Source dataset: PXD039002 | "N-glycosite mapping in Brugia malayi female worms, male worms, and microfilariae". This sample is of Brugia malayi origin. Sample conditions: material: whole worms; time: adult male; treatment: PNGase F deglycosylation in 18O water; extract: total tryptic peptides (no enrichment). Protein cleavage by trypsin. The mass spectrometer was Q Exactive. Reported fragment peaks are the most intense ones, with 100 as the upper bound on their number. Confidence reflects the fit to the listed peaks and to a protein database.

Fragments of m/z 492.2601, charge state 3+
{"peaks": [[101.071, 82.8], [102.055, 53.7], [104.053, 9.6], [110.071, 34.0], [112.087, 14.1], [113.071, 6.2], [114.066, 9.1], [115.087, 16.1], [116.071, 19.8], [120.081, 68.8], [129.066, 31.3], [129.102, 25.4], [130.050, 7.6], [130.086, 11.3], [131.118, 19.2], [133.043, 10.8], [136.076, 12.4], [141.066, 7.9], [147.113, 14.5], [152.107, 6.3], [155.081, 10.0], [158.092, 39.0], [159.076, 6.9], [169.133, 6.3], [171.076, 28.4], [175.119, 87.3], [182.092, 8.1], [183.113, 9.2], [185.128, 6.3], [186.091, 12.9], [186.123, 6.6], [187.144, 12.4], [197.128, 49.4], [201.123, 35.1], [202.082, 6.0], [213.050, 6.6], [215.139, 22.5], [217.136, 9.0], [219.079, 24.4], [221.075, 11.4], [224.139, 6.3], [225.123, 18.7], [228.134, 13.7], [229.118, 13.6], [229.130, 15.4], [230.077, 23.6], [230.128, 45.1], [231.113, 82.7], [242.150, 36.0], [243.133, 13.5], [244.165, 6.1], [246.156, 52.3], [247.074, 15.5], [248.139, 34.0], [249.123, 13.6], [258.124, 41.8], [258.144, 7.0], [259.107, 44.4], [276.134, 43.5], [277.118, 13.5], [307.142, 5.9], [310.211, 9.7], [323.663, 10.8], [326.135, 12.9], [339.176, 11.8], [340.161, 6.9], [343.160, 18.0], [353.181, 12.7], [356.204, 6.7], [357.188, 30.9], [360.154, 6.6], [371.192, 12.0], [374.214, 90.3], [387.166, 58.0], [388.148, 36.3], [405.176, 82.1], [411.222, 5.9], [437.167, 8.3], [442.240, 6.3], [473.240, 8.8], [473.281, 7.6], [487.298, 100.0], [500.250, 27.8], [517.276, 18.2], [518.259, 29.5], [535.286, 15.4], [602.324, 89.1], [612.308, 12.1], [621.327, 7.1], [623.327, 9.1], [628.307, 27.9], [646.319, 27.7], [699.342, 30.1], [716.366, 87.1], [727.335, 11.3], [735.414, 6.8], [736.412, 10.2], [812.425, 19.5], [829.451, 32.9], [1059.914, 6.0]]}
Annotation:
m/z 101.071: a1
m/z 102.055: imm E
m/z 112.087: imm R-17
m/z 120.081: imm F
m/z 158.092: y1-17
m/z 175.119: y1
m/z 201.123: internal DL-28
m/z 202.082: internal ND-28
m/z 215.139: internal EL-28
m/z 225.123: internal EL-18
m/z 228.134: internal LN
m/z 229.118: internal DL
m/z 229.130: y2-17
m/z 230.077: internal ND
m/z 242.150: internal LQ
m/z 243.133: internal EL
m/z 246.156: y2
m/z 248.139: a2
m/z 249.123: internal FE-28
m/z 258.124: b2-18
m/z 259.107: b2-17
m/z 276.134: b2
m/z 277.118: internal FE
m/z 343.160: internal LND
m/z 353.181: internal ELQ-18
m/z 356.204: y3-18
m/z 357.188: y3-17
m/z 371.192: internal ELQ
m/z 374.214: y3
m/z 387.166: b3-18
m/z 388.148: b3-17
m/z 405.176: b3
m/z 487.298: y4
m/z 500.250: b4-18
m/z 518.259: b4
m/z 602.324: y5
m/z 628.307: b5-18
m/z 646.319: b5
m/z 699.342: y6-17
m/z 716.366: y6
m/z 812.425: y7-17
m/z 829.451: y7
Assignment: QFELQLNDLQAR (0.99)
Modifications: none | Monoisotopic mass: 1473.7576 Da | Intensity explained: 66% | Backbone bonds with an ion: 10 of 11 | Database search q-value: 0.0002 | Measured neutral mass: 1473.758 Da | Residues whose order the peaks leave open: Q1-F2